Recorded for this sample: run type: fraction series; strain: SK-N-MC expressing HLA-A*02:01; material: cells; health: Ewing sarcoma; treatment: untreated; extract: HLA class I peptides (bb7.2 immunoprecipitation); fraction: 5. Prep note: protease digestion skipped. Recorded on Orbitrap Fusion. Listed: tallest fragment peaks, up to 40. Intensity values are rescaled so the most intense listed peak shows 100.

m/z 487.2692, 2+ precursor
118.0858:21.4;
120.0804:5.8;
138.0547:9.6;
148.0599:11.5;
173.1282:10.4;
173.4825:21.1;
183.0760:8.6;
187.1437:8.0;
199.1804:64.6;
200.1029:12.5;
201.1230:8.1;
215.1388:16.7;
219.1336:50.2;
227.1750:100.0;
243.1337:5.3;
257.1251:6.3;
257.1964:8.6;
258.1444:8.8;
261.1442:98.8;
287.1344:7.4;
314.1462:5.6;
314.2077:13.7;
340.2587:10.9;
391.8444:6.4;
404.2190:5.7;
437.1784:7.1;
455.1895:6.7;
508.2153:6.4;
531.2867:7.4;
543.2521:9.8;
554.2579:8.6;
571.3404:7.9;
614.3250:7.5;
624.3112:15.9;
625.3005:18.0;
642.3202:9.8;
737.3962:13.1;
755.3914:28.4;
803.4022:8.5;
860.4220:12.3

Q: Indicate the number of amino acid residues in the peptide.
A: It has 10 residues.

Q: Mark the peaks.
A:
| m/z | ion |
|---|---|
| 118.0858 | y(1) |
| 183.0760 | b(2)-NH3 |
| 200.1029 | b(2) |
| 201.1230 | y(2)-H2O |
| 219.1336 | y(2) |
| 257.1251 | b(3) |
| 258.1444 | int(TGV) |
| 287.1344 | int(GQT) |
| 314.1462 | int(QGQ) |
| 314.2077 | y(3)-H2O |
| 543.2521 | b(6) |
| 571.3404 | y(6)-H2O |
| 614.3250 | a(7) |
| 624.3112 | b(7)-H2O |
| 642.3202 | b(7) |
| 737.3962 | b(8)-H2O |

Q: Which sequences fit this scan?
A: AQGQTGVLTV
Match confidence: secure

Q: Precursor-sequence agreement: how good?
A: The m/z should be 487.2693 in theory, so the error is -0.2 ppm.

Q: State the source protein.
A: Lysine-specific demethylase 4A (KDM4A, O75164), residues 535 to 544.

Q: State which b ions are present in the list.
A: b2, b3, b6 and b7.